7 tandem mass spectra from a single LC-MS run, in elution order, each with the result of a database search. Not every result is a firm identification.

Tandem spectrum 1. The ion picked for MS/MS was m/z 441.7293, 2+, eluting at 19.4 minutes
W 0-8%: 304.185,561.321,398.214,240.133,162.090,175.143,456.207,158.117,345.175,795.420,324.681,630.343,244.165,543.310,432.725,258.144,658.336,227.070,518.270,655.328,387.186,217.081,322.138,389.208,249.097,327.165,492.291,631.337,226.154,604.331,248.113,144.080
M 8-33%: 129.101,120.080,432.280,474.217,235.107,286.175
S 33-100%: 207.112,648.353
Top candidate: unassigned

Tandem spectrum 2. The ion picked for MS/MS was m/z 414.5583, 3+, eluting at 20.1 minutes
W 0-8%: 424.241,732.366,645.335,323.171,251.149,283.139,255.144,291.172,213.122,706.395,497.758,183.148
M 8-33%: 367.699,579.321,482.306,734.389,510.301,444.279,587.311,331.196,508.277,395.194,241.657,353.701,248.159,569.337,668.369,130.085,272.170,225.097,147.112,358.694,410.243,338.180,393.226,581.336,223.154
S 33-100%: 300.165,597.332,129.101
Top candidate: RE[+14.0157]PISHIM[+15.9949]TK
Posterior probability: 0.85
Also possible: anything else (confidence 0.15)
Bonds covered: 7 of 9
Peak assignments: y1-H2O (129.101), y1-NH3 (130.085), y1 (147.112), HI-CO internal (223.154), SH internal (225.097), y2 (248.159), HI internal (251.149), a2 (272.170), b2-NH3 (283.139), y5-CH4SO²⁺ (291.172), b2 (300.165), y5²⁺ (323.171), y3-CH4SO (331.196), ISH internal (338.180), b6-H2O²⁺ (358.694), b6²⁺ (367.699), prec-CH4SO³⁺ (393.226), y3 (395.194), b7²⁺ (424.241), y4-CH4SO (444.279), a4 (482.306), b8²⁺ (497.758), y4 (508.277), b4 (510.301), a5 (569.337), b5-H2O (579.321), y5-CH4SO (581.336), b5 (597.332), y5 (645.335), y6-CH4SO (668.369), a6 (706.395), y6 (732.366), b6 (734.389)

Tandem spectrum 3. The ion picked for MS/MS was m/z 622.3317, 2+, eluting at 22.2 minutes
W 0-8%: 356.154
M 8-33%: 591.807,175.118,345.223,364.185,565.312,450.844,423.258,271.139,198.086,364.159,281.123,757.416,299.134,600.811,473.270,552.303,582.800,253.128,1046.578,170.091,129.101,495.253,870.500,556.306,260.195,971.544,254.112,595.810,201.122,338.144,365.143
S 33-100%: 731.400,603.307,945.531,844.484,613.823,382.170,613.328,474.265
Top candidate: [+26.0157]-NGTTLKEEAVR
Posterior probability: 0.90
Bonds covered: 9 of 10
Peak assignments: a2 (170.091), y1 (175.118), b2 (198.086), a3 (271.139), b3-H2O (281.123), b3 (299.134), y3 (345.223), b4-H2O (382.170), y8²⁺ (473.270), y4 (474.265), b5-H2O (495.253), y10²⁺ (552.303), y5 (603.307), prec-H2O²⁺ (613.328), prec-NH3²⁺ (613.823), y6 (731.400), y7 (844.484), y8 (945.531), y9 (1046.578)

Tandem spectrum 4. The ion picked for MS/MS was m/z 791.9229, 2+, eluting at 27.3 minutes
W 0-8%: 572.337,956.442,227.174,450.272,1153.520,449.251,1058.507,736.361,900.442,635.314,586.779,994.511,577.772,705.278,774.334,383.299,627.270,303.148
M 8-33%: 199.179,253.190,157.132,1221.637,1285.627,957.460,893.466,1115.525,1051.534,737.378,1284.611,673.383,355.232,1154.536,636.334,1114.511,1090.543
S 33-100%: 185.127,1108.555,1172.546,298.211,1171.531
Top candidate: IALIGGTGYTGEM[+15.9949]K[+28.0313]K
Posterior probability: 0.60
Also possible: IALIGGTGYTGEM[+15.9949]KK[+28.0313] (confidence 0.30)
The doubt is over which residue is modified.
Peak assignments (best match): a2 (157.132), b2 (185.127), LI-CO internal (199.179), LI internal (227.174), b3 (298.211), ALIG internal (355.232), y3 (450.272), y5-CH4SO (572.337), y11-H2O²⁺ (577.772), y11²⁺ (586.779), y5 (636.334), y6-CH4SO (673.383), y6 (737.378), y8-CH4SO (893.466), y7 (900.442), y8 (957.460), y9-CH4SO (994.511), y10-CH4SO (1051.534), y9 (1058.507), y11-CH4SO (1108.555), y10 (1115.525), y11-H2O (1154.536), y11 (1172.546), y12-CH4SO (1221.637), y12 (1285.627)

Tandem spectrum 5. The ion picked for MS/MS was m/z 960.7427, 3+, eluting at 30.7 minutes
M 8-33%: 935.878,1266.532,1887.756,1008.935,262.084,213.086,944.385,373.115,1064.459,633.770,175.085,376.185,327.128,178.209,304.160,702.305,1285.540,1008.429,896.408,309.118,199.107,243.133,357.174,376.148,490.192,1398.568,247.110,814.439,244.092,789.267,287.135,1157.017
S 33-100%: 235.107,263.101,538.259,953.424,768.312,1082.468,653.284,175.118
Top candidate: DFIENM[+15.9949]VKPDYNNW[+15.9949]EGKDDYAER
Posterior probability: 0.70
Also possible: anything else (confidence 0.30)
Peak assignments: y1 (175.118), PD internal (213.086), a2 (235.107), IE internal (243.133), EN internal (244.092), M[+15.9949]V internal (247.110), NM[+15.9949] internal (262.084), b2 (263.101), y2-NH3 (287.135), y2 (304.160), IEN internal (357.174), y6-NH3²⁺ (376.148), b3 (376.185), ENM[+15.9949]V internal (490.192), y4 (538.259), y10-H2O²⁺ (633.770), y5 (653.284), b6-CH4SO (702.305), y6 (768.312), y7 (896.408), y15-NH3²⁺ (935.878), y15²⁺ (944.385), y8 (953.424), y16²⁺ (1008.429), y16²⁺+i (1008.935), y9-H2O (1064.459), y9 (1082.468), y10-H2O (1266.532), y11 (1398.568), y15 (1887.756)

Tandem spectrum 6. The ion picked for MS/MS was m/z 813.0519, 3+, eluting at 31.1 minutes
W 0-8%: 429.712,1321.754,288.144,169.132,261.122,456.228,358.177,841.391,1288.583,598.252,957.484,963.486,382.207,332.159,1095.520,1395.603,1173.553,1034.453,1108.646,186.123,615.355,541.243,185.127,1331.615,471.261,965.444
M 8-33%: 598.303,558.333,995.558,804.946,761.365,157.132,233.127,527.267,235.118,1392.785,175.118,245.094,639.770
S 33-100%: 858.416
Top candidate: AIPM[+15.9949]LLAHGNN[+0.9840]DDTVPYAAGSHR
Posterior probability: 0.60
Also possible: AIPM[+15.9949]LLAHGN[+0.9840]NDDTVPYAAGSHR (confidence 0.30)
Peak assignments (best match): a2 (157.132), y1 (175.118), b2 (185.127), PY-CO internal (233.127), PM[+15.9949] internal (245.094), PY internal (261.122), PYA internal (332.159), IPM[+15.9949] internal (358.177), y8²⁺ (429.712), y4 (456.228), IPM[+15.9949]L internal (471.261), y5 (527.267), y6 (598.303), y7 (761.365), y8-NH3 (841.391), y8 (858.416), y9 (957.484), y11 (1173.553), y12 (1288.583)

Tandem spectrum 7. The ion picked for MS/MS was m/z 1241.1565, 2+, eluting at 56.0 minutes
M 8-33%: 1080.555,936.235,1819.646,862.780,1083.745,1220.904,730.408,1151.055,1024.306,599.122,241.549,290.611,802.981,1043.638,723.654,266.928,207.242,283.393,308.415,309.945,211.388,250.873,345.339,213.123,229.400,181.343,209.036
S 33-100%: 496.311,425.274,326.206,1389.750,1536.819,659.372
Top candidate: [+42.0106]-IGIVAYAGSAFPVLPITSDYSVAK
Posterior probability: 0.40
Also possible: anything else (confidence 0.60)
Peak assignments: b2 (213.123), b3 (326.206), b4 (425.274), b5 (496.311), b6 (659.372), b7 (730.408), y10 (1080.555), y13 (1389.750), y14 (1536.819)

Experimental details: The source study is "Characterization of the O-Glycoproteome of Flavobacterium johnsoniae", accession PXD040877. The sample was obtained from Flavobacterium johnsoniae UW101. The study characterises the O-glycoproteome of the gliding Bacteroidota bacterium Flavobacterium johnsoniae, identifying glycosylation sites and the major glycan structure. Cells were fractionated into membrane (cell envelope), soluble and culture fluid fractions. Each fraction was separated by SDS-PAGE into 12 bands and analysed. Sample details: strain: UW101; material: soluble fraction; extract: SDS-PAGE gel bands, trypsin digest. The digest was prepared with trypsin. Acquisition instrument: Orbitrap Fusion Lumos.